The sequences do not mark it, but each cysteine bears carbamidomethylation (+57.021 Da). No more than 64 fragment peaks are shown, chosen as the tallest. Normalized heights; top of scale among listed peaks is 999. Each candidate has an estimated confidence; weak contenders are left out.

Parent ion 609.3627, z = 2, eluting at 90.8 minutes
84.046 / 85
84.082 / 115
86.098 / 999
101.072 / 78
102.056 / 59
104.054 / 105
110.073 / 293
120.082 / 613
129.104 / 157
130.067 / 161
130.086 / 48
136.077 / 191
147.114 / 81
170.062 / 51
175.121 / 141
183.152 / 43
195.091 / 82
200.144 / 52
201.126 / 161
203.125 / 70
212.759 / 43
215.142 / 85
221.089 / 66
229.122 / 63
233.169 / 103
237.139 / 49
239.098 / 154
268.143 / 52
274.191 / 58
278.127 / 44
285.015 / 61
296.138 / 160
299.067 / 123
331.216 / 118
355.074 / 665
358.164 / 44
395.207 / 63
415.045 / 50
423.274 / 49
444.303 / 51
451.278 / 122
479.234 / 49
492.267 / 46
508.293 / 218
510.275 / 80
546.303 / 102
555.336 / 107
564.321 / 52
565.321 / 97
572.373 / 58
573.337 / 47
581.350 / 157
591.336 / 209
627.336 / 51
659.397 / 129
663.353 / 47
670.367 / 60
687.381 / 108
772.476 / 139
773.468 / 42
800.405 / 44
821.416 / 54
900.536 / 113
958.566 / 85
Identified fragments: imm Q-NH3 84.046; imm L/I 86.098; imm Q 101.072; imm F 120.082; y1 175.121; y5 546.303; y6 659.397; y7 772.476; y8 900.536
Best hit: FGIQLLNAVSR
Assignment confidence: good, 85%
Alternatives: none found
Monoisotopic mass: 1216.6928 Da; Precursor error: +14.8 ppm; Matched intensity: 30%; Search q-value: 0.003; Protein match: Monoglyceride lipase (MGLL, Q99685); Location: 209-219; Protein's organism: Homo sapiens; Measured neutral mass: 1216.711 Da; Specificity: one end was not made by the enzyme; Residues whose order the peaks leave open: F1-I3, N7-S10

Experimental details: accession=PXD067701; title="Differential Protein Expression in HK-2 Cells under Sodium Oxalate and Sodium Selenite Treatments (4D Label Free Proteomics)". The biological material was derived from Homo sapiens. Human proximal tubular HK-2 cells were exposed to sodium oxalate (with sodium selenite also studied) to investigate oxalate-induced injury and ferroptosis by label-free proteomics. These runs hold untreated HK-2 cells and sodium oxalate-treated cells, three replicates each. The sample: strain: HK-2; material: cells; treatment: sodium oxalate. enzyme=trypsin. How were the spectra acquired? On Q Exactive, using HCD.